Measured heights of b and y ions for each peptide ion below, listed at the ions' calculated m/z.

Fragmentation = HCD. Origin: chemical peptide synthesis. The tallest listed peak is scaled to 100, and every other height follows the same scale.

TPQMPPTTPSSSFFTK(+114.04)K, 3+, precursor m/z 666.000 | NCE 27
147.113 26 y1
199.108 10 b2
327.166 11 b3
389.251 32 y2
458.207 32 b4
490.298 30 y3
555.260 9 b5
571.796 100 y9++
622.320 14 y10++
637.367 78 y4
721.370 7 y12++
753.360 22 b7
769.896 37 y13++
784.435 48 y5
854.408 82 b8
871.467 36 y6
958.499 42 y7
1045.531 28 y8
1142.584 35 y9

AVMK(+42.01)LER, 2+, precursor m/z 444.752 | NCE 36
171.113 17 b2
175.119 31 y1
294.179 3 y4++
302.153 21 b3
304.162 11 y2
359.699 4 y5++
417.246 39 y3
587.351 44 y4
718.392 100 y5
817.460 7 y6

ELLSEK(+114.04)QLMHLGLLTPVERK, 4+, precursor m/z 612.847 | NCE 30
147.113 3 y1
152.111 1 y2++
243.134 22 b2
303.214 3 y2
314.692 65 y5++
338.210 6 y9+++
356.218 4 b3
365.216 10 y6++
421.591 1 y11+++
432.257 10 y3
443.250 2 b4
506.811 2 y9++
528.290 1 b8++
531.325 14 y4
563.353 3 y10++
607.669 1 b15+++
628.378 100 y5
631.883 6 y11++
669.379 6 y16+++
697.403 5 y12++
698.389 20 y17+++
718.882 1 b11++
729.425 17 y6
736.084 14 y18+++
747.393 6 b12++
753.945 5 y13++
803.935 8 b13++
817.974 4 y14++
842.509 5 y7
860.477 4 b14++
911.001 2 b15++
939.043 4 y15++
955.594 1 y8
1003.564 1 y16++
1012.615 5 y9
1047.080 1 y17++

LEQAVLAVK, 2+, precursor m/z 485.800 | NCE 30
147.113 21 y1
243.134 61 b2
246.181 16 y2
317.218 32 y3
364.737 4 y7++
371.193 10 b3
430.302 38 y4
442.230 5 b4
529.371 24 y5
541.298 7 b5
600.408 57 y6
728.466 100 y7
857.509 37 y8

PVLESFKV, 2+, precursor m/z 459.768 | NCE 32
118.086 8 y1
197.128 100 b2
246.181 57 y2
310.213 23 b3
393.250 17 y3
401.229 1 b7++
439.255 19 b4
480.282 30 y4
526.287 21 b5
609.324 24 y5
673.356 4 b6
722.408 95 y6
801.451 2 b7
821.477 36 y7

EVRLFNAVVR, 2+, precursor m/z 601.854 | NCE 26
175.119 14 y1
385.219 4 b3
444.293 1 y4
487.798 3 y8++
537.333 100 y9++
558.336 3 y5
705.404 5 y6
818.488 7 y7
830.452 3 b7
929.520 7 b8
1028.589 10 b9

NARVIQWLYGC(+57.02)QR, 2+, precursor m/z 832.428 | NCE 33
175.119 78 y1
186.087 29 b2
303.178 31 y2
342.188 53 b3
434.743 9 b7++
441.257 15 b4
463.208 7 y3
520.230 43 y4
554.341 33 b5
682.399 45 b6
683.293 54 y5
739.888 13 y11++
775.406 16 y12++
796.377 63 y6
868.479 37 b7
981.563 74 b8
1110.515 91 y8
1144.626 59 b9
1201.648 27 b10
1223.599 100 y9
1322.667 79 y10
1361.678 13 b11
1489.737 23 b12

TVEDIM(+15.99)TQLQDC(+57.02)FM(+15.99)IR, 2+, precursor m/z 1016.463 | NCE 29
175.119 38 y1
201.123 79 b2
288.203 22 y2
330.166 22 b3
435.238 31 y3
445.193 97 b4
558.277 33 b5
582.307 16 y4
705.312 15 b6
742.337 43 y5
794.370 16 y12++
806.360 7 b7
857.364 78 y6
916.405 9 y14++
934.419 6 b8
985.423 100 y7
1047.503 7 b9
1098.507 95 y8
1226.566 52 y9
1327.613 78 y10
1474.649 32 y11

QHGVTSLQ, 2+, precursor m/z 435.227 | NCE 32
147.076 100 y1
260.160 9 y2
266.125 10 b2
323.146 9 b3
422.215 6 b4
523.262 2 b5
610.294 18 b6
723.378 7 b7

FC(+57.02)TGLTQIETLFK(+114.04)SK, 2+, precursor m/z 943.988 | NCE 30
147.113 7 y1
234.145 22 y2
308.106 53 b2
409.154 13 b3
466.175 19 b4
476.283 47 y3
579.260 12 b5
623.351 43 y4
680.307 6 b6
736.435 18 y5
790.438 9 y13++
808.366 14 b7
837.483 41 y6
921.450 14 b8
966.525 92 y7
1079.609 72 y8
1207.668 56 y9
1308.716 100 y10
1421.800 14 y11
1478.821 33 y12
1579.869 32 y13

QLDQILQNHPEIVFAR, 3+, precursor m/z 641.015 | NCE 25
242.150 11 b2
357.177 15 b3
416.240 7 y7++
484.769 4 y8++
541.791 15 y9++
598.320 4 b5
605.820 28 y10++
662.362 100 y11++
718.904 39 y12++
782.933 11 y13++
831.472 17 y7
840.447 57 y14++
896.989 7 y15++

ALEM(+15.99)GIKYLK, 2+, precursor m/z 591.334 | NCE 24
147.113 44 y1
185.128 37 b2
260.197 17 y2
314.171 15 b3
423.260 20 y3
434.752 20 y7++
461.206 8 b4
461.739 3 b8++
499.273 100 y8++
518.228 6 b5
551.355 21 y4
555.815 33 y9++
631.312 17 b6
664.439 3 y5
721.461 27 y6
759.407 7 b7
868.496 31 y7
922.470 25 b8
997.539 43 y8
1035.554 49 b9